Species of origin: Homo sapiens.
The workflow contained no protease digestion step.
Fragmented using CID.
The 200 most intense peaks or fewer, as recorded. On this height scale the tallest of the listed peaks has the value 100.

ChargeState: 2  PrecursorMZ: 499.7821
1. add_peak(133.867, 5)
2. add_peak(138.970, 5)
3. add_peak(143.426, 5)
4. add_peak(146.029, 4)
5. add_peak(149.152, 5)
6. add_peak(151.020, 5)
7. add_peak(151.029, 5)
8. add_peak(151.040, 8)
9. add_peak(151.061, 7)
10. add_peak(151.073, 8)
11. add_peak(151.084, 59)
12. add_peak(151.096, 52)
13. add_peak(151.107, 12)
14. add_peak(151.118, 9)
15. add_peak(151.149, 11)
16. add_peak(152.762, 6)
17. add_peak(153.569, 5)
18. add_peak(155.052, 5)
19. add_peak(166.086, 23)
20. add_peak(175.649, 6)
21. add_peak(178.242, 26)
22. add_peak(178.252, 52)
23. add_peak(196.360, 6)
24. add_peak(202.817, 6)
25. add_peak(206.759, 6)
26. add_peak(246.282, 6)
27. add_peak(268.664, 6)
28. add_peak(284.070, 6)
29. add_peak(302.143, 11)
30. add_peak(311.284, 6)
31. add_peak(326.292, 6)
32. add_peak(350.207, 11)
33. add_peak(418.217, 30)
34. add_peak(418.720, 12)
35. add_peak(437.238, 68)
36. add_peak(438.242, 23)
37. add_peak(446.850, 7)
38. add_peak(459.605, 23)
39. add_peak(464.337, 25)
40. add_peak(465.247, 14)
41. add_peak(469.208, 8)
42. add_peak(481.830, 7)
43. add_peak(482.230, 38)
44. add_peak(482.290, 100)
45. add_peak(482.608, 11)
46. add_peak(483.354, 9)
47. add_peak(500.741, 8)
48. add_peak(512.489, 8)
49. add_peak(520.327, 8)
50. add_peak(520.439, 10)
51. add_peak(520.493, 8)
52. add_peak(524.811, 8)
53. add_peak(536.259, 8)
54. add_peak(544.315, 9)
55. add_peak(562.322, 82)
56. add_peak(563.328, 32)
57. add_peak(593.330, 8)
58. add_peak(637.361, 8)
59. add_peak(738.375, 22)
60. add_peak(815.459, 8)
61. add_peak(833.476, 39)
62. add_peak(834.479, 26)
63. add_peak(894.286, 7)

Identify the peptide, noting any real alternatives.
TFITVSALF (90%)

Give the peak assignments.
- y1, 166.086
- y3, 350.207
- y4, 437.238
- b5, 562.322
- b8, 833.476
- b5-H2O, 544.315
- b8-H2O, 815.459
- y4 isotope, 438.242
- b5 isotope, 563.328
- b8 isotope, 834.479